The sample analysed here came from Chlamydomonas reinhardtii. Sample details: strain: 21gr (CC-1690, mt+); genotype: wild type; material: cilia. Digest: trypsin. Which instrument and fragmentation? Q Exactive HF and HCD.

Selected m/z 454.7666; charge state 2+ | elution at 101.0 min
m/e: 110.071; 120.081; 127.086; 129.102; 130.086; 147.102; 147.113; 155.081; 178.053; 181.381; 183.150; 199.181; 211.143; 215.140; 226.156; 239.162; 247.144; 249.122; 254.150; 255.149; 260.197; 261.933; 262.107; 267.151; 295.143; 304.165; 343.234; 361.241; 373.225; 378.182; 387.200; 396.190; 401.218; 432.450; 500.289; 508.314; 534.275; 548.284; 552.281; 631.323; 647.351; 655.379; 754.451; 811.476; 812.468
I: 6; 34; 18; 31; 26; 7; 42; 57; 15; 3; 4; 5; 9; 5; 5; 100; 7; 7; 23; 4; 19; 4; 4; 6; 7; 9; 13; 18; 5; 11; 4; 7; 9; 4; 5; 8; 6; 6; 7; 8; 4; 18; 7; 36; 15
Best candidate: PGVFFTIK, secure, 99%
Formula: C46H69N9O10; Monoisotopic mass: 907.5167 Da; Error: +2.1 ppm; Explained intensity: 68%; Cleavages seen: 7 of 7; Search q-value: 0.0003
Annotated peaks:
m/z 120.081: imm(F)
m/z 127.086: a2
m/z 129.102: y1-H2O
m/z 130.086: y1-NH3
m/z 147.113: y1
m/z 155.081: b2
m/z 215.140: int TI
m/z 226.156: a3
m/z 247.144: int VF
m/z 249.122: int FT
m/z 254.150: b3
m/z 260.197: y2
m/z 267.151: int FF-CO
m/z 295.143: int FF
m/z 304.165: int GVF
m/z 343.234: y3-H2O
m/z 361.241: y3
m/z 373.225: a4
m/z 378.182: int FFT-H2O
m/z 396.190: int FFT
m/z 401.218: b4
m/z 508.314: y4
m/z 548.284: b5
m/z 631.323: b6-H2O
m/z 655.379: y5
m/z 754.451: y6
m/z 811.476: y7